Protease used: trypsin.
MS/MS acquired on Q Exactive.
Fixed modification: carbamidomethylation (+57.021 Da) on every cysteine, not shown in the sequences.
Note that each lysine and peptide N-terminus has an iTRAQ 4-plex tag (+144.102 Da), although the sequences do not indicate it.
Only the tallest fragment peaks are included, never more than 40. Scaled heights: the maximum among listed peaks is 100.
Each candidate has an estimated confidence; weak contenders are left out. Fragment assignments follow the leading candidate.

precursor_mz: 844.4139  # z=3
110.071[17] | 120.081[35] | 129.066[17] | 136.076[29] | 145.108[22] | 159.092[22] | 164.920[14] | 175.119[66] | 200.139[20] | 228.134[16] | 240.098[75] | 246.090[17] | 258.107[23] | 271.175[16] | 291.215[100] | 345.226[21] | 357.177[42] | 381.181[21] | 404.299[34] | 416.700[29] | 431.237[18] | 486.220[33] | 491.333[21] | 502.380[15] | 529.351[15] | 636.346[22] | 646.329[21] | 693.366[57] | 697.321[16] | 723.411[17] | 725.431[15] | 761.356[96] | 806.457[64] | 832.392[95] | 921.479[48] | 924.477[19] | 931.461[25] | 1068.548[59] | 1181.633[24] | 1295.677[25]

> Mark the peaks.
{"y1": 175.119, "y5": 636.346, "y6": 693.366, "y7": 806.457, "y8": 921.479, "y9": 1068.548, "y10": 1181.633, "y11": 1295.677, "b3": 431.237, "b5": 646.329, "b6": 761.356, "b7": 832.392, "b8": 931.461, "y2-NH3": 271.175, "int NL-CO": 200.139, "int NL": 228.134, "int MN": 246.090, "imm(F)": 120.081, "imm(Y)": 136.076, "cleaved tag": 145.108}

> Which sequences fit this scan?
AQSSQDAVSSMNLFDLGGQYLR
P(correct): 99%

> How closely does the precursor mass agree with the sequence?
Taking 844.4154 as the calculated m/z, the error equals -1.8 ppm.

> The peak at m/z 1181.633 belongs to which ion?
The ion y10 gives the peak at m/z 1181.633; it corresponds to the last 10 residues (LFDLGGQYLR), charge 1+.

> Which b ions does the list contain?
b3, b5, b6, b7 and b8.